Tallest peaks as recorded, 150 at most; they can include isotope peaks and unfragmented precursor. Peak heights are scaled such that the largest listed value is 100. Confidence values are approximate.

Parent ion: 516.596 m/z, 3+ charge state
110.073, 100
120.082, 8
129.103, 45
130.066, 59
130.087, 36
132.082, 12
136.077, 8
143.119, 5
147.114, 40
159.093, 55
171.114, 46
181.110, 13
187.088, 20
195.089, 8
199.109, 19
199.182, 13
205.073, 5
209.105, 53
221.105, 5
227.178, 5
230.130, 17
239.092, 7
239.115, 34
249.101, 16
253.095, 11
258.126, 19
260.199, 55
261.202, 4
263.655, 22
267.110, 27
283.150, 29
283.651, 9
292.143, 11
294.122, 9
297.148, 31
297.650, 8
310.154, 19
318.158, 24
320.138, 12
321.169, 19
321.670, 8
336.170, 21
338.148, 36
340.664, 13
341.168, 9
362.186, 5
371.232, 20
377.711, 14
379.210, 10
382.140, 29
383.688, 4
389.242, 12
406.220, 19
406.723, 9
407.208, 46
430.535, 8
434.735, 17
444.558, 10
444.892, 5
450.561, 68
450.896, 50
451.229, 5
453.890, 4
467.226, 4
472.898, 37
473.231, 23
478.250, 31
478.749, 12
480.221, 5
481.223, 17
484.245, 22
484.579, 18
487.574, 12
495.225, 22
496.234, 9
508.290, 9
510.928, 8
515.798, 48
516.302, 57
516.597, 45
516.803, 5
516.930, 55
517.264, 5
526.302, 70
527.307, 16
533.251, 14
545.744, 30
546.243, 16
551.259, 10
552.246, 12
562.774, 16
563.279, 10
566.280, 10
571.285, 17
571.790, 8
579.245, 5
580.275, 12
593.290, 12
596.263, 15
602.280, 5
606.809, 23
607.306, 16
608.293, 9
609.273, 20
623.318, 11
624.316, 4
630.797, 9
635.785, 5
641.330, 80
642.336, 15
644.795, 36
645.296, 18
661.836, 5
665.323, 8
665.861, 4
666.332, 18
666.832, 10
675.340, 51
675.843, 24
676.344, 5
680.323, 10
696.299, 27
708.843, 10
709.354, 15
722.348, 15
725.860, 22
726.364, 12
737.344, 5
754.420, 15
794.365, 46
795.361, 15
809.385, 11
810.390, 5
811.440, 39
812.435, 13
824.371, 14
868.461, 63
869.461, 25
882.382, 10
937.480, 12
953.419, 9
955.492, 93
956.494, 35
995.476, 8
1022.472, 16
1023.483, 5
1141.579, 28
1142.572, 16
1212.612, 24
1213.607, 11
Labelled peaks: 110.073 [immonium H], 129.103 [y1-H2O], 130.087 [y1-NH3], 147.114 [y1], 159.093 [immonium W], 171.114 [a2], 181.110 [internal HA-CO], 199.109 [b2], 209.105 [internal HA], 221.105 [internal TH-H2O], 230.130 [internal AW-CO], 239.115 [internal TH], 253.095 [internal DH], 258.126 [internal AW], 260.199 [y2], 261.202 [y2 13C], 263.655 [y4++], 267.110 [internal HQ[Deamidated]], 292.143 [internal THA-H2O], 297.148 [b5++], 297.650 [b5++ 13C], 310.154 [internal THA], 318.158 [b3-H2O], 321.169 [y5++], 321.670 [y5++ 13C], 336.170 [b3], 340.664 [b6++], 341.168 [b6++ 13C], 371.232 [y3-H2O], 377.711 [y6++], 379.210 [a4], 382.140 [internal DHQ[Deamidated]], 389.242 [y3], 406.220 [y7++], 406.723 [y7++ 13C], 407.208 [b4], 434.735 [y8++], 450.561 [y12+++], 450.896 [y12+++ 13C], 451.229 [y12+++ 13C2], 478.250 [y9++], 478.749 [y9++ 13C], 484.245 [y13+++], 484.579 [y13+++ 13C], 495.225 [internal LDHQ[Deamidated]], 496.234 [internal THAW], 508.290 [y4-H2O], 516.597 [prec+++], 516.930 [prec+++ 13C], 517.264 [prec+++ 13C2], 526.302 [y4], 527.307 [y4 13C], 562.774 [y10-NH3++], 563.279 [y10-NH3++ 13C], 571.285 [y10++], 571.790 [y10++ 13C], 580.275 [b11++], 593.290 [b5], 606.809 [y11++], 607.306 [y11++ 13C], 623.318 [y5-H2O], 624.316 [y5-H2O 13C], 635.785 [b12-H2O++], 641.330 [y5], 642.336 [y5 13C], 644.795 [b12++], 645.296 [b12++ 13C], 666.332 [y12-H2O++], 666.832 [y12-H2O++ 13C], 675.340 [y12++], 675.843 [y12++ 13C], 676.344 [y12++ 13C2], 680.323 [b6], 725.860 [y13++], 726.364 [y13++ 13C], 737.344 [b7], 754.420 [y6], 794.365 [b8], 795.361 [b8 13C], 811.440 [y7], 868.461 [y8], 869.461 [y8 13C], 937.480 [y9-H2O], 955.492 [y9], 956.494 [y9 13C], 1022.472 [b10], 1023.483 [b10 13C], 1141.579 [y10], 1212.612 [y11], 1213.607 [y11 13C]
Call: PTHAWSGGLDHQ[Deamidated]LK
Reliability: confident, 99%
Close rivals: none found
PTMs: deamidation on Q12
Elemental formula: C69H102N20O21
Intensity explained: 73%
Cleavages seen: 13 of 13
Order not fixed by the main ion series: none

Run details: The sample comes from Homo sapiens. Note that fragmentation was by HCD.